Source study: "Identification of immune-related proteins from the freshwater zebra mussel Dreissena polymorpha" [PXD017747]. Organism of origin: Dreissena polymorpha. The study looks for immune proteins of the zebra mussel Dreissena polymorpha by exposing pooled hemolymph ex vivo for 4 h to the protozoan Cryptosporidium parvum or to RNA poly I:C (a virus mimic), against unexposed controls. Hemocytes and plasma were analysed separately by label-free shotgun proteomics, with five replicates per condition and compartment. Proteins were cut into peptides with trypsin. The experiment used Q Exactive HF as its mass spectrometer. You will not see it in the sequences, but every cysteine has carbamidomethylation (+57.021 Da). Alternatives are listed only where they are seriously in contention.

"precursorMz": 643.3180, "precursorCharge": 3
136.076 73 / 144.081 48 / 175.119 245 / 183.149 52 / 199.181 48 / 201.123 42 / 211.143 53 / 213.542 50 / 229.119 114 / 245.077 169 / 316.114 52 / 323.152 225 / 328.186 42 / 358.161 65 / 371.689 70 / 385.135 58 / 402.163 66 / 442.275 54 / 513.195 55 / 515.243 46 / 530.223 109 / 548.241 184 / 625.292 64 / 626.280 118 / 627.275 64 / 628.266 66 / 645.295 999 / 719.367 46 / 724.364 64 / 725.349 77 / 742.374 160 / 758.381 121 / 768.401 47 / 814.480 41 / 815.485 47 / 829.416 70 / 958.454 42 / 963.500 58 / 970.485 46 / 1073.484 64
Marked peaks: 175.12 is y1 +R, 548.24 is y5, 645.30 is y6 +P, 323.15 is y6 2+, 758.38 is y7 +L, 829.42 is y8 +A, 958.45 is y9 +E, 1073.48 is y10 +D, 402.16 is b4, 530.22 is b5 +Q, 742.37 is b7 +IV, 970.49 is b9 +ID, 628.27 is y6-NH3, 385.14 is b4-NH3, 513.20 is b5-NH3, 625.29 is b6-H2O, 626.28 is b6-NH3, 724.36 is b7-H2O, 725.35 is b7-NH3, 183.15 is internal LP-CO, 201.12 is internal ID-CO, 211.14 is internal LP, 229.12 is internal ID, 245.08 is internal DE, 316.11 is internal DEA, 328.19 is internal VID, 358.16 is internal IDE
Ranking: {"QSDAQIVIDEALPGSNDR": "confident"}
Precursor error: +2.0 ppm
Share of listed intensity explained: 83%
Backbone bonds with an ion: 10 of 17
Neutral mass: 1926.932 Da